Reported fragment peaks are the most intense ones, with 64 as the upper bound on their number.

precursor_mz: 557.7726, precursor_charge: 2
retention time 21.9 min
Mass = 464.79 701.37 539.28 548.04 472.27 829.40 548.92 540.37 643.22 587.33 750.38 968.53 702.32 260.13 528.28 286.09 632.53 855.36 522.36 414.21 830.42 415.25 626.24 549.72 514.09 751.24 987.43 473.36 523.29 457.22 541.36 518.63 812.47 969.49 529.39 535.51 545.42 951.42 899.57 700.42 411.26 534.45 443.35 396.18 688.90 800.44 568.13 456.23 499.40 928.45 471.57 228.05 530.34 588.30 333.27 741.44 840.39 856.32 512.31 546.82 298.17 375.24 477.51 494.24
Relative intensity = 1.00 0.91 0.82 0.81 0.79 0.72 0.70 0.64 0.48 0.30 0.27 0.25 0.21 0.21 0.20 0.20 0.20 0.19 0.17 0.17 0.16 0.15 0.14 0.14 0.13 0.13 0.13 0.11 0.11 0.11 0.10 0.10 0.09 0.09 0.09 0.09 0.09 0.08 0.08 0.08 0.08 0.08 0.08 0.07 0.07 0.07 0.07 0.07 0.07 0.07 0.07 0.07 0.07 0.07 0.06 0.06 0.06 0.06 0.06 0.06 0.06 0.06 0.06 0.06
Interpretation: ADVQNDPDIK (0.99)
Formula: C46H75N13O19; Precursor error: +0.4 ppm; Explained intensity: 52%; Bonds covered: 9 of 9; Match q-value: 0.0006; Source protein: site-specific DNA-methyltransferase (adenine-specific) (SAMN02745229_03904, A0A1M6FG13); Location: 381-390
Annotation: y(2) = 260.13 | b(3) = 286.09 | y(3) = 375.24 | b(4)-H2O = 396.18 | b(4) = 414.21 | y(8)^2 = 464.79 | y(4) = 472.27 | y(4) iso1 = 473.36 | y(9)^2 = 522.36 | b(5) = 528.28 | b(5) iso1 = 529.39 | y(5) = 587.33 | y(5) iso1 = 588.30 | b(6)-NH3 = 626.24 | b(6) = 643.22 | y(6) = 701.37 | y(6) iso1 = 702.32 | y(7) = 829.40 | y(7) iso1 = 830.42 | b(8) = 855.36 | b(8) iso1 = 856.32 | y(8) = 928.45 | b(9)-NH3 = 951.42 | b(9) = 968.53 | b(9) iso1 = 969.49

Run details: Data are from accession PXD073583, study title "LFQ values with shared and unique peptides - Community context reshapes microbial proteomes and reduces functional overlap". Experimental condition: medium: YCFA medium. Enzyme: trypsin. Fragmentation | CID. Low-resolution MS/MS; allow 0.5 m/z on fragment masses.